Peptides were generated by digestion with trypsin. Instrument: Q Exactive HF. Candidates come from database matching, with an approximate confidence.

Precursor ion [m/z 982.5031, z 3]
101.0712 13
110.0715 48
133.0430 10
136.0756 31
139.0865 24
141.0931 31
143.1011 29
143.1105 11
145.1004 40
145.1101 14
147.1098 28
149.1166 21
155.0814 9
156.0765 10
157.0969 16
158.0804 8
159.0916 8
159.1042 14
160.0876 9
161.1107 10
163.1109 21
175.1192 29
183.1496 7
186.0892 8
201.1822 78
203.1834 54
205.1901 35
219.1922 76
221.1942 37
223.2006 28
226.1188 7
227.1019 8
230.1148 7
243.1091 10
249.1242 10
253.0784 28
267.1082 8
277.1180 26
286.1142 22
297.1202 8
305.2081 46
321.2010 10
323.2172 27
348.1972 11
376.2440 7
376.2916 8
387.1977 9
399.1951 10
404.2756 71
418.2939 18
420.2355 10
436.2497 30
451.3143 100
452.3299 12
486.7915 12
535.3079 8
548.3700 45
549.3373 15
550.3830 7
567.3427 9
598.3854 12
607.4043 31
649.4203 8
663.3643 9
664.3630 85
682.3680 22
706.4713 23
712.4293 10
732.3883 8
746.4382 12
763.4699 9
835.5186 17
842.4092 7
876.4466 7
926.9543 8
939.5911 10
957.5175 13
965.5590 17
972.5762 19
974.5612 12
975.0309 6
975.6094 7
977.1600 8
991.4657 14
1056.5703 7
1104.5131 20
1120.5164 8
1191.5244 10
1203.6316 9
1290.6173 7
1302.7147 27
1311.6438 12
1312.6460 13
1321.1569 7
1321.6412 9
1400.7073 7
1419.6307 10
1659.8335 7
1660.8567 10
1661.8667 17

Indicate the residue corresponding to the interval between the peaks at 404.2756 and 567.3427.
The gap amounts to 163.0671; the matching residue is tyrosine (Y) at residue mass 163.0633.

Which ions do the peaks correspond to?
- y1+, 451.3143
- b3-H2O+, 664.3630
- b1+, 404.2756
- imm H, 110.0715
- y3+, 607.4043
- imm Y, 136.0756
- y4+, 706.4713
- b3+, 682.3680
- b6+, 1104.5131
- y6+, 972.5762
- y5+, 835.5186
- b2-H2O+, 549.3373
- imm Q, 101.0712
- y6++, 486.7915
- b9+, 1419.6307
- b7+, 1191.5244
- imm C(cam), 133.0430
- b2+, 567.3427
- a1+, 376.2916
- b16++, 1120.5164
- y2+, 550.3830
- b4+, 842.4092
- b8+, 1290.6173

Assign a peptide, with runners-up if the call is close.
(+304.21)-VYDC(+57.02)FN(+0.98)SVEGQQLQHEVGVK(+304.21) [0.95]